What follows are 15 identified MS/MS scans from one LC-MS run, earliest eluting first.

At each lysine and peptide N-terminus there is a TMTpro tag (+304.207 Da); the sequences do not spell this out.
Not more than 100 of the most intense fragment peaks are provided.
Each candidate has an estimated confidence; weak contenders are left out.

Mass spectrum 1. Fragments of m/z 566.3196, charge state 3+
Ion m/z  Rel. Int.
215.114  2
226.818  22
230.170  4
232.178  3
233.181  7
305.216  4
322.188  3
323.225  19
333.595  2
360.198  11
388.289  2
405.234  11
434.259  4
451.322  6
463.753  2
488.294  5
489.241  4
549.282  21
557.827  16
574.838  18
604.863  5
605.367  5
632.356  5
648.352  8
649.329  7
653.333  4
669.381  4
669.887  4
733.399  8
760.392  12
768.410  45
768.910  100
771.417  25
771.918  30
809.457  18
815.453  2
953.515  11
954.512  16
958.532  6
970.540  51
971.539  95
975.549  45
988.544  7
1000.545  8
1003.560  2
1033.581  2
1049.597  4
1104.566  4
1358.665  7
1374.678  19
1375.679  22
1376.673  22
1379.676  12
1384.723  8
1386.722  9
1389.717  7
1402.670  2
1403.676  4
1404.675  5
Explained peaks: 215.11 -> y2-NH3; 305.22 -> whole tag; 360.20 -> y3; 434.26 -> b1; 489.24 -> y4; 549.28 -> b2; 574.84 -> y8 2+; 604.86 -> b6 2+; 605.37 -> b6 2+ isotope; 632.36 -> y9 2+; 648.35 -> b3; 669.38 -> b7 2+; 669.89 -> b7 2+ isotope; 1049.60 -> y7
Top candidate: EDVAGKEQGR (prob. 0.90)
Matched intensity: 12%; Protein match: Small ribosomal subunit protein uS4B (rpsD2, Q6MIP0); Residues: 172-181; Organism: Bdellovibrio bacteriovorus

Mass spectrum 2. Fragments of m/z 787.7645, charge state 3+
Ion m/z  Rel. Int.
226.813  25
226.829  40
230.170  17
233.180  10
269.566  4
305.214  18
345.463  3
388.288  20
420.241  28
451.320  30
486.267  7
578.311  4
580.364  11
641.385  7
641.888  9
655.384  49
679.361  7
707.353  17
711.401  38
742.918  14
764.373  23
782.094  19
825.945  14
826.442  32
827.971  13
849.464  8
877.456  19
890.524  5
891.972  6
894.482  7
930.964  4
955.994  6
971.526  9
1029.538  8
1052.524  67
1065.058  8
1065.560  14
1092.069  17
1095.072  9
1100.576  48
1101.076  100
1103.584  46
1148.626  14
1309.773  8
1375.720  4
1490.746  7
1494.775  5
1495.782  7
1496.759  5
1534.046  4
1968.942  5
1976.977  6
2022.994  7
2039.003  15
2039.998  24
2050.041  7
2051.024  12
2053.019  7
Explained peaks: 305.21 -> whole tag; 420.24 -> b1; 451.32 -> y1; 578.31 -> b3; 580.36 -> y2; 655.38 -> b7 2+; 679.36 -> a4; 707.35 -> b4; 711.40 -> y3; 742.92 -> y7 2+; 764.37 -> b5; 782.09 -> parent-NH3 3+; 825.95 -> b10 2+; 827.97 -> y9 2+; 849.46 -> a6; 877.46 -> b6; 955.99 -> b12 2+; 971.53 -> y12 2+; 1052.52 -> y6; 1309.77 -> b7
Top candidate: DTGEGIKPEDMEK (prob. 0.99)
Matched intensity: 41%; Protein match: histidine kinase (Bd1506, Q6MMW7); Residues: 547-559; Organism: Bdellovibrio bacteriovorus

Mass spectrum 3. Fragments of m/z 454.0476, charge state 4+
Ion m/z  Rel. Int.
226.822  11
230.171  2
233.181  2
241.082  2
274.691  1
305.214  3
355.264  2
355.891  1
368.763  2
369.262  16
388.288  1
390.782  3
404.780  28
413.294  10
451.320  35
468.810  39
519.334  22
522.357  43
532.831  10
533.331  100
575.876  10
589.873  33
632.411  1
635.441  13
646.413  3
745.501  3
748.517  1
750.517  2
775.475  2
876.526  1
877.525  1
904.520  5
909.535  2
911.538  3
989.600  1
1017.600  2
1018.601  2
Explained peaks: 305.21 -> whole tag; 369.26 -> b1 2+; 404.78 -> b2 2+; 451.32 -> y1; 468.81 -> b3 2+; 522.36 -> y2; 533.33 -> b4 2+; 589.87 -> b5 2+; 635.44 -> y3; 646.41 -> b6 2+
Top candidate: KAQELLAK (prob. 0.99)
Matched intensity: 74%; Protein match: ABC-type Dipeptide transport protein, periplasmic (dppA, Q6MQU9); Residues: 351-358; Organism: Bdellovibrio bacteriovorus

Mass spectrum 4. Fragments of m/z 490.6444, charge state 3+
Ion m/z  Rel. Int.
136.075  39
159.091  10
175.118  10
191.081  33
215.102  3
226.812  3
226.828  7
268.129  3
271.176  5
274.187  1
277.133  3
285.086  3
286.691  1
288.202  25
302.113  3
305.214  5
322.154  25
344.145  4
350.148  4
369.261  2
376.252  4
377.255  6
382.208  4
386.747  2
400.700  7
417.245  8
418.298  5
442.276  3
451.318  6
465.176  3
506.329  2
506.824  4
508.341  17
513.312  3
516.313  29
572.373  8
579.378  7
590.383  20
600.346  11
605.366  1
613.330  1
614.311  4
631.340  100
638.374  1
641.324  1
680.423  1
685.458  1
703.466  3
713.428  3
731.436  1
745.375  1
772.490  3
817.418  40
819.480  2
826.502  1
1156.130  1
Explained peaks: 305.21 -> whole tag; 418.30 -> b1; 451.32 -> y1; 508.34 -> y2; 572.37 -> b3-H2O; 579.38 -> y3; 590.38 -> b3; 680.42 -> y4; 685.46 -> b4-H2O; 703.47 -> b4; 772.49 -> b5-H2O
Top candidate: LATISTAGK (prob. 0.90)
Matched intensity: 15%; Protein match: Cell wall surface anchor family protein (Bd1334, Q6MNC5); Residues: 331-339; Organism: Bdellovibrio bacteriovorus

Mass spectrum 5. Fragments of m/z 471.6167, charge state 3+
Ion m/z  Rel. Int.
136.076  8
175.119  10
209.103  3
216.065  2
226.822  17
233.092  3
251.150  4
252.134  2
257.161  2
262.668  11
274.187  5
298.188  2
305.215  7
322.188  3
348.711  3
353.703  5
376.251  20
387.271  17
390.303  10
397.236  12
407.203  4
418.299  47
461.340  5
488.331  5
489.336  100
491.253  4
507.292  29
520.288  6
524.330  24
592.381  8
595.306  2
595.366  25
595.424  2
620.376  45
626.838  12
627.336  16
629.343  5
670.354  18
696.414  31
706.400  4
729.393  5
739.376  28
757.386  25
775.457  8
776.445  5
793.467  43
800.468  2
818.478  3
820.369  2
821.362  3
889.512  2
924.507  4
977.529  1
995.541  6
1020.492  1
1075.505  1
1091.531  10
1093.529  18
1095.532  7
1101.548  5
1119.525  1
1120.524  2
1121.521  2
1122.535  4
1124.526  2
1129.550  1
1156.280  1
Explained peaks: 175.12 -> y1; 209.10 -> int(AH); 251.15 -> int(HL); 257.16 -> y2-NH3; 262.67 -> y4 2+; 274.19 -> y2; 298.19 -> y5 2+; 305.22 -> whole tag; 322.19 -> int(AHL); 348.71 -> y6 2+; 387.27 -> y3; 390.30 -> a1; 397.24 -> y7 2+; 407.20 -> int(PTAH); 418.30 -> b1; 461.34 -> a2; 489.34 -> b2; 520.29 -> int(PTAHL); 524.33 -> y4; 592.38 -> a3; 595.37 -> y5; 620.38 -> b3; 696.41 -> y6; 775.46 -> y7-H2O; 776.45 -> y7-NH3; 793.47 -> y7; 800.47 -> b5-H2O; 818.48 -> b5; 889.51 -> b6; 924.51 -> y8; 977.53 -> y9-H2O; 995.54 -> y9
Top candidate: IAMPTAHLVR (prob. 0.99)
Matched intensity: 63%; Protein match: Co-chaperonin GroES (groES, Q6MI28); Residues: 106-115; Organism: Bdellovibrio bacteriovorus

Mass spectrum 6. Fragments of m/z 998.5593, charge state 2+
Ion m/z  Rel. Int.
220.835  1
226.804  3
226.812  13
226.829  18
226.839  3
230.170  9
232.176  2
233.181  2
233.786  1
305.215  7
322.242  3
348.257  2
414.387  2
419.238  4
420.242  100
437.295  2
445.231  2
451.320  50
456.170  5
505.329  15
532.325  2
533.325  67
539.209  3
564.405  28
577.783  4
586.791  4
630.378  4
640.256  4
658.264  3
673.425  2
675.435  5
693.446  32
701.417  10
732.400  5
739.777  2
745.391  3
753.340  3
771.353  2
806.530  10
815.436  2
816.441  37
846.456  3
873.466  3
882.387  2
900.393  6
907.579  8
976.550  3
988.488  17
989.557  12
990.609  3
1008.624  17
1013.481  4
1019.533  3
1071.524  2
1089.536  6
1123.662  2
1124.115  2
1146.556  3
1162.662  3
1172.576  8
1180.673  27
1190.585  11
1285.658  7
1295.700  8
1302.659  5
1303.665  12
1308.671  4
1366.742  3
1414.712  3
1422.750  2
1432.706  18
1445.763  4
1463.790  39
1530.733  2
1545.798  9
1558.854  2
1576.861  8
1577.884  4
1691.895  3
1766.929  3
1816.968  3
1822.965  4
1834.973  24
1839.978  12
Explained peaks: 305.22 -> whole tag; 420.24 -> b1; 445.23 -> int(TTIE); 451.32 -> y1; 456.17 -> int(PADGD); 505.33 -> a2; 533.33 -> b2; 564.41 -> y2; 630.38 -> b3; 675.44 -> y3-H2O; 693.45 -> y3; 701.42 -> b4; 732.40 -> y11 2+; 806.53 -> y4; 816.44 -> b5; 873.47 -> b6; 907.58 -> y5; 988.49 -> b7; 989.56 -> parent-H2O 2+; 990.61 -> y6-H2O; 1008.62 -> y6; 1071.52 -> b8-H2O; 1089.54 -> b8; 1123.66 -> y7; 1162.66 -> y8-H2O; 1172.58 -> b9-H2O; 1180.67 -> y8; 1190.59 -> b9; 1285.66 -> b10-H2O; 1295.70 -> y9; 1303.67 -> b10; 1366.74 -> y10; 1414.71 -> b11-H2O; 1432.71 -> b11; 1463.79 -> y11; 1545.80 -> b12; 1558.85 -> y12-H2O; 1576.86 -> y12
Top candidate: DIPADGDTTIEIK (prob. 0.99)
Matched intensity: 75%; Protein match: Uncharacterized protein (Bd3730, Q6MH33); Residues: 46-58; Organism: Bdellovibrio bacteriovorus

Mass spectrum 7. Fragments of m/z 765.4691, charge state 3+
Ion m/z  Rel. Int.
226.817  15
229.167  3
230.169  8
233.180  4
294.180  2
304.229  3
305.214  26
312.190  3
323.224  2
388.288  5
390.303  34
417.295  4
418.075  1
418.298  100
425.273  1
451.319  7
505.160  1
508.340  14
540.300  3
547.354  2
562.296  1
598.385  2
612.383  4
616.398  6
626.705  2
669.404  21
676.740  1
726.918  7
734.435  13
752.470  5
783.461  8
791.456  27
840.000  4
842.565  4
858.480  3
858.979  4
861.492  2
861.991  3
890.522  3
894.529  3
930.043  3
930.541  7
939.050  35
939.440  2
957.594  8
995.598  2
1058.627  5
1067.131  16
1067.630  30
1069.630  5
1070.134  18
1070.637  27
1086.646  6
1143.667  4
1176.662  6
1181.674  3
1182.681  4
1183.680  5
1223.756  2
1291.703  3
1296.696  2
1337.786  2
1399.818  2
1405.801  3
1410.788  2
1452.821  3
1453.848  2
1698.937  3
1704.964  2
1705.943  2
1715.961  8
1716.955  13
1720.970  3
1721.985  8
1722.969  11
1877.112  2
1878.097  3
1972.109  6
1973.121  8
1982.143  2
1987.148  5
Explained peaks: 294.18 -> int(PTI-H2O); 305.21 -> whole tag; 312.19 -> int(PTI); 390.30 -> a1; 418.30 -> b1; 425.27 -> int(PTII); 451.32 -> y1; 508.34 -> y2; 540.30 -> int(PTIID); 547.35 -> int(NK); 598.39 -> b3-H2O; 612.38 -> y6 2+; 616.40 -> b3; 669.40 -> y7 2+; 726.92 -> y8 2+; 734.44 -> y4; 752.47 -> b8 2+; 783.46 -> y9 2+; 791.46 -> y5; 840.00 -> y10 2+; 842.57 -> b5; 890.52 -> y11 2+; 930.04 -> y12-H2O 2+; 930.54 -> y12-NH3 2+; 939.05 -> y12 2+; 957.59 -> b6; 1223.76 -> y6; 1452.82 -> y8
Top candidate: IPTIIDNKGPEGK (prob. 0.99)
Matched intensity: 55%; Protein match: Glutathione S-transferase family protein (Bd2066, Q6MLE5); Residues: 88-100; Organism: Bdellovibrio bacteriovorus

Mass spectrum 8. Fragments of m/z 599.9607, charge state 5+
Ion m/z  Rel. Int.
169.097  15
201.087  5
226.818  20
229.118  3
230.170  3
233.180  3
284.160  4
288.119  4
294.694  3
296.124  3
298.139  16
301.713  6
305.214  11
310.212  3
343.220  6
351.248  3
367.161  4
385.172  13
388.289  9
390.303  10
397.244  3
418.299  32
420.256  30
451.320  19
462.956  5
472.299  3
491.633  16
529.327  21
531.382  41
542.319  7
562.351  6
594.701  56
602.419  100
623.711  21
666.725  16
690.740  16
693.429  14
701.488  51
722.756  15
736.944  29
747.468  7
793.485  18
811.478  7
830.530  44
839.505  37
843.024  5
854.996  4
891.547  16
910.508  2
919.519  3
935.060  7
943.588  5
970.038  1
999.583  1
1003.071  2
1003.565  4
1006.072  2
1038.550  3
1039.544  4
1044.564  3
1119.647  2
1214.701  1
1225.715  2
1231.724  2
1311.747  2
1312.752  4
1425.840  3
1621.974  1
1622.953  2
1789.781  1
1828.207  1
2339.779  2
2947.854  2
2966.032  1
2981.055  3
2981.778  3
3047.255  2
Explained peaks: 169.10 -> int(PA); 201.09 -> int(AE); 229.12 -> int(VE); 284.16 -> int(SPV); 288.12 -> int(AES); 294.69 -> y2 2+; 298.14 -> int(EPA); 305.21 -> whole tag; 310.21 -> int(PVL); 343.22 -> y3 2+; 385.17 -> int(PAES); 390.30 -> a1; 397.24 -> int(SPVL); 418.30 -> b1; 420.26 -> y5 2+; 451.32 -> y1; 491.63 -> y9 3+; 529.33 -> y10 3+; 531.38 -> b2; 562.35 -> y11 3+; 594.70 -> y12 3+; 602.42 -> b3; 623.71 -> y13 3+; 666.73 -> y14 3+; 693.43 -> y8 2+; 701.49 -> b4; 722.76 -> y16 3+; 736.94 -> y9 2+; 793.49 -> y10 2+; 830.53 -> b5; 839.51 -> y5; 843.02 -> y11 2+; 891.55 -> y12 2+; 935.06 -> y13 2+; 999.58 -> y14 2+; 1214.70 -> b9; 1311.75 -> b10
Top candidate: IIAVEPAESPVLSGGKPGPHK (prob. 0.99)
Matched intensity: 81%; Protein match: cysteine synthase (Bd1710, Q6MMC6); Residues: 199-219; Organism: Bdellovibrio bacteriovorus

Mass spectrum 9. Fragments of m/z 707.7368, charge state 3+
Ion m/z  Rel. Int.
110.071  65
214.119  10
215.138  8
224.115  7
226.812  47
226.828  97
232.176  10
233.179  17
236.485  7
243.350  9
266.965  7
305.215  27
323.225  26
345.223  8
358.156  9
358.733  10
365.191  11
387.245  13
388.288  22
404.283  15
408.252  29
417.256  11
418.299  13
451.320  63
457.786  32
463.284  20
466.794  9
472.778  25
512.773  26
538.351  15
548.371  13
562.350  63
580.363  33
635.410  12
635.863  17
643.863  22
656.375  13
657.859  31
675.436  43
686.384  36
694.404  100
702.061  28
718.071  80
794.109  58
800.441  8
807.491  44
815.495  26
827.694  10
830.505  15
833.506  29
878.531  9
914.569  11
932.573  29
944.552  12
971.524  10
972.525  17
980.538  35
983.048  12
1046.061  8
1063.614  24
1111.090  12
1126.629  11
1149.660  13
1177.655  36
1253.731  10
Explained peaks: 110.07 -> Imm-H; 305.22 -> whole tag; 365.19 -> int(NHI); 451.32 -> y1; 463.28 -> b2; 472.78 -> y5 2+; 562.35 -> b3; 580.36 -> y2; 657.86 -> b10 2+; 675.44 -> b4; 694.40 -> y3; 702.06 -> parent-NH3 3+; 807.49 -> y4; 815.50 -> b6-H2O; 833.51 -> b6; 914.57 -> b7-H2O; 932.57 -> b7; 944.55 -> y5; 1063.61 -> b8; 1149.66 -> a9; 1177.66 -> b9
Top candidate: SAVIGTVMNHINEK (prob. 0.99)
Matched intensity: 46%; Protein match: Uncharacterized protein (Bd2429, Q6MKG4); Residues: 398-411; Organism: Bdellovibrio bacteriovorus

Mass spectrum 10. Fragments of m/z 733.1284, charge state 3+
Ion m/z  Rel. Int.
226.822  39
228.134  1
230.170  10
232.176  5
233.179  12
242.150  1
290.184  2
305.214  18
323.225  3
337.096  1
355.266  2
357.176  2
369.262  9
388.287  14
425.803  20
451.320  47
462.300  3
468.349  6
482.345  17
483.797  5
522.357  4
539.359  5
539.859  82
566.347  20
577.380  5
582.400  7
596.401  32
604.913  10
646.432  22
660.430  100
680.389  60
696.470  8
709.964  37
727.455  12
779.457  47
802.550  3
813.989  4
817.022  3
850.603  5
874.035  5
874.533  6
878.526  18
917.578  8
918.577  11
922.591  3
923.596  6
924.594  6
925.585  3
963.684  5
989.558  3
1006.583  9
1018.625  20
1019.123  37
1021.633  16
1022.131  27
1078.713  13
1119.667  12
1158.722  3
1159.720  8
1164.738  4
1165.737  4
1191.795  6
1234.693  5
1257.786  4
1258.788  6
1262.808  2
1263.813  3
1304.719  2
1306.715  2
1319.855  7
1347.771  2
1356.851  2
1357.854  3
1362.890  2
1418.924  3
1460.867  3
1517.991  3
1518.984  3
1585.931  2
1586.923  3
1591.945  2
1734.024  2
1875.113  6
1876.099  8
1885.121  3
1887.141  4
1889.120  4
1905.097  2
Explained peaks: 228.13 -> int(QV); 242.15 -> int(LQ); 305.21 -> whole tag; 357.18 -> int(DLQ); 369.26 -> b1 2+; 425.80 -> b2 2+; 451.32 -> y1; 482.35 -> b3 2+; 539.86 -> b4 2+; 566.35 -> y2; 596.40 -> b5 2+; 660.43 -> b6 2+; 680.39 -> y3; 709.96 -> b7 2+; 727.46 -> parent-NH3 3+; 779.46 -> y4; 850.60 -> b2; 874.04 -> b10 2+; 874.53 -> b10 2+ isotope; 878.53 -> y5; 963.68 -> b3; 989.56 -> y6-NH3; 1006.58 -> y6; 1078.71 -> b4; 1119.67 -> y7; 1191.80 -> b5; 1234.69 -> y8; 1319.86 -> b6; 1347.77 -> y9; 1418.92 -> b7; 1460.87 -> y10; 1517.99 -> b8; 1518.98 -> b8 isotope
Top candidate: KLIDLQVVNDK (prob. 0.99)
Matched intensity: 61%; Protein match: Uncharacterized protein (Bd0086, Q6MRJ3); Residues: 440-450; Organism: Bdellovibrio bacteriovorus

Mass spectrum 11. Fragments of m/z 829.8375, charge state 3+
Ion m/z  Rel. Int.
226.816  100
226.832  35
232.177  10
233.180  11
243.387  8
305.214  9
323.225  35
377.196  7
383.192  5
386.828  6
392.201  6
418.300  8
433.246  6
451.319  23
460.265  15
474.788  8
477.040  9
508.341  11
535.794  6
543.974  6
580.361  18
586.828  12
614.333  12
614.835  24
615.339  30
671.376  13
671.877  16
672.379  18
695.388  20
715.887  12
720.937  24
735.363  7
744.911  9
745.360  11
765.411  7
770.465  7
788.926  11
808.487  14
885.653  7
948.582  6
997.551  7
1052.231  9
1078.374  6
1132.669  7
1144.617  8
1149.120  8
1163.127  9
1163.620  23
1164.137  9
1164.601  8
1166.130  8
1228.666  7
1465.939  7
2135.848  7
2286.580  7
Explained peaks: 305.21 -> whole tag; 418.30 -> b1; 451.32 -> y1; 474.79 -> y6 2+; 508.34 -> y2; 720.94 -> b7 2+; 770.47 -> b8 2+; 948.58 -> y6
Top candidate: IKFSQVEVPETLGK (prob. 0.90)
Matched intensity: 13%; Protein match: Uncharacterized protein (Bd3558, Q6MHI4); Residues: 33-46; Organism: Bdellovibrio bacteriovorus

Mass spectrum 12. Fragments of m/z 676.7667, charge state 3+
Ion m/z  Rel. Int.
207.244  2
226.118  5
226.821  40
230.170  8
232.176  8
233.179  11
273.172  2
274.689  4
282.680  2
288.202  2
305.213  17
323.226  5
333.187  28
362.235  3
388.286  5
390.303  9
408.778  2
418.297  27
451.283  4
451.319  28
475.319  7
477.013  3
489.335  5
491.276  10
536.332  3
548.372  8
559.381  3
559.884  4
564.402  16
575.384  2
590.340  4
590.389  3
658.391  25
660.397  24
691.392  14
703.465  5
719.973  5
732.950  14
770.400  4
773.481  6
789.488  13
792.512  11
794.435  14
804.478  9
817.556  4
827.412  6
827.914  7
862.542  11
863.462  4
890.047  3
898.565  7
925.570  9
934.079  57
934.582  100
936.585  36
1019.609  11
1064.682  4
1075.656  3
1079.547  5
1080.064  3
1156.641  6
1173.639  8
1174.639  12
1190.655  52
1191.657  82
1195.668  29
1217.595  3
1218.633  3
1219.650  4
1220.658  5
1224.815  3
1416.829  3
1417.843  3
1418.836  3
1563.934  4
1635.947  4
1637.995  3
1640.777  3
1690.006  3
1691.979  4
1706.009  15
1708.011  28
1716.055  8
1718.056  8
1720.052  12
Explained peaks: 305.21 -> whole tag; 362.24 -> b1; 451.32 -> y1; 491.28 -> b2; 564.40 -> y2; 590.34 -> b3; 691.39 -> b4; 719.97 -> y7 2+; 732.95 -> b8 2+; 789.49 -> b9 2+; 792.51 -> y4; 804.48 -> b5; 1224.82 -> y5
Top candidate: GEVTIKDLLK (prob. 0.90)
Matched intensity: 15%; Protein match: Pilus assembly protein (B9G79_14540, A0A1Z3NB73); Residues: 202-211; Organism: Bdellovibrio bacteriovorus

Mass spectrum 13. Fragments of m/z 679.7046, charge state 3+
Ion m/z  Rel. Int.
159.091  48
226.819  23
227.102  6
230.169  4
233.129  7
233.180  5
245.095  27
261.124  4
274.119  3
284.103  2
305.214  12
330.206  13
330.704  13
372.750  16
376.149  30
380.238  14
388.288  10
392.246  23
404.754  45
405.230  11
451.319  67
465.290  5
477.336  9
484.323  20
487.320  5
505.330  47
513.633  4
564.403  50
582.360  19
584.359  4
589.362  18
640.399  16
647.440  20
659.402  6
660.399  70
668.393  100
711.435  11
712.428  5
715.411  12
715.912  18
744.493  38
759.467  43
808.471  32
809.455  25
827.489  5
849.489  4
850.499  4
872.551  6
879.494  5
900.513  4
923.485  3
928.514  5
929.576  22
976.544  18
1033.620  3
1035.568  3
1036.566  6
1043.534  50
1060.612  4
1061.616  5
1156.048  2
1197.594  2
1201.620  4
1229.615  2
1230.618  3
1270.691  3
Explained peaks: 159.09 -> Imm-W; 233.13 -> int(YP-CO); 245.10 -> int(PM(ox)); 261.12 -> int(YP); 305.21 -> whole tag; 376.15 -> int(PYD); 392.25 -> b1; 451.32 -> y1; 477.34 -> a2; 487.32 -> b2-H2O; 505.33 -> b2; 564.40 -> y2; 640.40 -> a3; 647.44 -> y3-CH4SO; 668.39 -> b3; 711.44 -> y3; 744.49 -> y4-CH4SO; 900.51 -> a5; 928.51 -> b5; 1043.53 -> b6; 1201.62 -> a7; 1229.62 -> b7
Top candidate: SIYPYDWPM(ox)IK (prob. 0.99)
Matched intensity: 52%; Protein match: 3-methyl-2-oxobutanoate dehydrogenase (2-methylpropanoyl-transferring) (Bd0974, Q6MP89); Residues: 260-270; Organism: Bdellovibrio bacteriovorus
Looks chimeric with: NGLAVLGMPAPEKM/3 at m/z 679.39, with 582.36 -> y2; 589.36 -> b3; 660.40 -> b4; 759.47 -> b5; 872.55 -> b6; 879.49 -> y5; 929.58 -> b7; 976.54 -> y6; 1060.61 -> b8

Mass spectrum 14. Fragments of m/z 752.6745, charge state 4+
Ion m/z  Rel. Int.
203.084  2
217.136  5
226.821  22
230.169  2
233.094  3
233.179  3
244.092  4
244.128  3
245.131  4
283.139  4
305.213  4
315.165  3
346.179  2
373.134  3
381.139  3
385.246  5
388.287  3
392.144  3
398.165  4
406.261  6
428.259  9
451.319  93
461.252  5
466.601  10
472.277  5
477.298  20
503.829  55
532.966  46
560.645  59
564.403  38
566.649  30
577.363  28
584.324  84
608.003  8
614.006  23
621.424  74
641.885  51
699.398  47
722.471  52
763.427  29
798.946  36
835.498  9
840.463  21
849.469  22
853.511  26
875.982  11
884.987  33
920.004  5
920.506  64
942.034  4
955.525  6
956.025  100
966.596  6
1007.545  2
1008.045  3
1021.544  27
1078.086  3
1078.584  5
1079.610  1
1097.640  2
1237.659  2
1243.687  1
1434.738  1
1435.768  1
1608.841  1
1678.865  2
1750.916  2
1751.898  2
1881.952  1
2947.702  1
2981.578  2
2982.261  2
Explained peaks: 203.08 -> int(AM); 217.14 -> int(ML-CO); 233.09 -> int(MT); 244.09 -> int(DQ); 244.13 -> int(ATA); 245.13 -> int(ML); 305.21 -> whole tag; 315.17 -> int(ATAA); 346.18 -> int(LMT); 373.13 -> int(EDQ); 392.14 -> int(FED); 406.26 -> b1; 451.32 -> y1; 477.30 -> b2; 503.83 -> b4 2+; 564.40 -> y2; 577.36 -> b5 2+; 621.42 -> y3; 641.89 -> b6 2+; 699.40 -> b7 2+; 722.47 -> y4; 763.43 -> b8 2+; 798.95 -> b9 2+; 835.50 -> y5-H2O; 840.46 -> b10-H2O 2+; 849.47 -> b10 2+; 853.51 -> y5; 875.98 -> b11-H2O 2+; 884.99 -> b11 2+; 920.51 -> b12 2+; 956.03 -> b13 2+; 966.60 -> y6; 1021.54 -> b14 2+; 1078.09 -> b15 2+; 1078.58 -> b15 2+ isotope; 1097.64 -> y7
Top candidate: TAPKFEDQATAAAMLMTGIK (prob. 0.99)
Matched intensity: 71%; Protein match: ATP synthase subunit beta (atpD, Q6MGM7); Residues: 118-137; Organism: Bdellovibrio bacteriovorus

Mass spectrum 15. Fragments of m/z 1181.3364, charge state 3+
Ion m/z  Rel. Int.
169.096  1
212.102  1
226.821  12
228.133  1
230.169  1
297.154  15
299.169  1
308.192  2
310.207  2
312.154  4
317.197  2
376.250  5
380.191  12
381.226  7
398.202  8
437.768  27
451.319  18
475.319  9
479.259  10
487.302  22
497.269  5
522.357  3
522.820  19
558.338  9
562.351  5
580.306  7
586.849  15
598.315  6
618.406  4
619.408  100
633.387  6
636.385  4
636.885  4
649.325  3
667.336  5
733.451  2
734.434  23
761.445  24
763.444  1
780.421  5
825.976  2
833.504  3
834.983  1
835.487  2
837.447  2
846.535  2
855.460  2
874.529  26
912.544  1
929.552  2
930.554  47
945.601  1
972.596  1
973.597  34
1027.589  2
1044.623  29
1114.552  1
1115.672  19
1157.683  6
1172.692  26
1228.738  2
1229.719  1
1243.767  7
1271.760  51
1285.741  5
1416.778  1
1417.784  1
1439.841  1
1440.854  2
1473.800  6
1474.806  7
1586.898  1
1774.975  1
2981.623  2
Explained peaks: 169.10 -> int(PA); 212.10 -> int(NP); 228.13 -> int(LN); 297.15 -> int(PAQ); 299.17 -> int(ALN); 310.21 -> y3 2+; 312.15 -> int(PVD); 376.25 -> b1; 398.20 -> int(PAQT); 451.32 -> y1; 475.32 -> b2; 497.27 -> int(PAQTV); 522.36 -> y2; 562.35 -> b3; 598.32 -> int(PAQTVT); 619.41 -> y3; 633.39 -> b4; 733.45 -> a5; 734.43 -> y4; 761.45 -> b5; 833.50 -> y5; 846.54 -> a6; 874.53 -> b6; 912.54 -> y6-H2O; 930.55 -> y6; 945.60 -> a7; 973.60 -> b7; 1115.67 -> b9; 1157.68 -> y8; 1172.69 -> b10; 1243.77 -> a11; 1271.76 -> b11; 1285.74 -> y10; 1416.78 -> y11; 1417.78 -> y11 isotope; 1439.84 -> b13; 1440.85 -> b13 isotope; 1473.80 -> y12; 1474.81 -> y12 isotope; 1586.90 -> y13; 1774.98 -> y15
Top candidate: AVSAQLVAAGVPAQTVTSIGMGALNPVDPAK (prob. 0.99)
Matched intensity: 69%; Protein match: Putative outer membrane protein (yiaD, Q6MJK7); Residues: 159-189; Organism: Bdellovibrio bacteriovorus

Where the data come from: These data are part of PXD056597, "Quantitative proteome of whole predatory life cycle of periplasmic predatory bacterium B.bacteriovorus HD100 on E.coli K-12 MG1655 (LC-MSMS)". Biological source: Bdellovibrio bacteriovorus HD100. Experimental condition: strain: HD100 and K-12 MG1655; material: cell pellet; genotype: wild type; medium: Ca/HEPES buffer. The proteins underwent trypsin digestion. Recorded on Orbitrap Fusion Lumos.